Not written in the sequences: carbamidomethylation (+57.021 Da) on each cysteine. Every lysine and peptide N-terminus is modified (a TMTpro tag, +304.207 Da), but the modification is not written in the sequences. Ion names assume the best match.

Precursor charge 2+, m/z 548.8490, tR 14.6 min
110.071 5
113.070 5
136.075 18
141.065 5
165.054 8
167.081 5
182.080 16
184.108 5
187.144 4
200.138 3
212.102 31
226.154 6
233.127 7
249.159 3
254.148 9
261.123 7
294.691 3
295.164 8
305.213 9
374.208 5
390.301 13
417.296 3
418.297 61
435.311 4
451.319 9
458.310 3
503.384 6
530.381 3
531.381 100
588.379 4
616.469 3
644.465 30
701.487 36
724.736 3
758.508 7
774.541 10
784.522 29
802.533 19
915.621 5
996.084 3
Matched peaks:
y1 182.080
y2 295.164
b1 418.297
b2 531.381
b3 644.465
b4 701.487
b5 802.533
b6 915.621
b5-H2O 784.522
a1 390.301
a2 503.384
a3 616.469
a5 774.541
imm. Y 136.075
tag ion 305.213
Candidates, best first:
  LLIGTLY (prob. 0.99)
Modified residues: only the fixed ones
Formula: C47[13C]7H90N8[15N]2O13
Precursor error: -2.7 ppm
Intensity explained: 71%
Cleavages seen: 6 of 6
From protein: Serum paraoxonase/arylesterase 2 (PON2, Q15165)
Position in protein: 340-346
Organism: Homo sapiens
Precursor neutral mass: 1095.683 Da
Stretches of unproven order: none

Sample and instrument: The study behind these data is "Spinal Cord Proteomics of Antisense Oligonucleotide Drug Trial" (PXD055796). Sample organism: Homo sapiens. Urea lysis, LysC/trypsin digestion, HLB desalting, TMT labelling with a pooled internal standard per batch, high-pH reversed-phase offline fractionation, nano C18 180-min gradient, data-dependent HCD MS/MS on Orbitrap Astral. Recorded for this sample: run type: fraction series; material: spinal cord tissue; extract: high-pH reversed-phase peptide fraction; fraction: 28. Digestion protease: trypsin. The instrument in this experiment was Orbitrap Astral; ions were fragmented by HCD.